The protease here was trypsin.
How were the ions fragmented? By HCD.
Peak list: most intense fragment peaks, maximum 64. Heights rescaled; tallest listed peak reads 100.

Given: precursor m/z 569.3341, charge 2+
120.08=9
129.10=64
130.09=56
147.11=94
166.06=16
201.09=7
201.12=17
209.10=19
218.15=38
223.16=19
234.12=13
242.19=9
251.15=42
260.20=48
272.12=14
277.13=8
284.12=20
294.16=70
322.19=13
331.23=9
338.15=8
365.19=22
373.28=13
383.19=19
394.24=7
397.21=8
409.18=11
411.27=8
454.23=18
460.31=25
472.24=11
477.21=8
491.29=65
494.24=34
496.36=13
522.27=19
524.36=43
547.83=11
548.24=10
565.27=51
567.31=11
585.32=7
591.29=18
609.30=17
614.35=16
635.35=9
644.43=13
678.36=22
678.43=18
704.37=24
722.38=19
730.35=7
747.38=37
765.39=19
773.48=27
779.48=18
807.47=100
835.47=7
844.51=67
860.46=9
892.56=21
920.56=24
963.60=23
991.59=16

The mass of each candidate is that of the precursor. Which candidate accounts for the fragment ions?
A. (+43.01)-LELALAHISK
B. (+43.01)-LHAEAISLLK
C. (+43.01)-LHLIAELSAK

B, sequence (+43.01)-LHAEAISLLK.

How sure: 99%
Peaks accounted for: 147.11 is y1 | 260.20 is y2 | 373.28 is y3 | 460.31 is y4 | 644.43 is y6 | 773.48 is y7 | 844.51 is y8 | 491.29 is y9++ | 294.16 is b2 | 365.19 is b3 | 494.24 is b4 | 565.27 is b5 | 678.36 is b6 | 765.39 is b7 | 130.09 is y1-NH3 | 242.19 is y2-H2O | 747.38 is b7-H2O | 860.46 is b8-H2O | 129.10 is a1 | 201.09 is AE internal | 201.12 is IS internal | 209.10 is HA internal | 272.12 is AEA internal | 338.15 is HAE internal | 409.18 is HAEA internal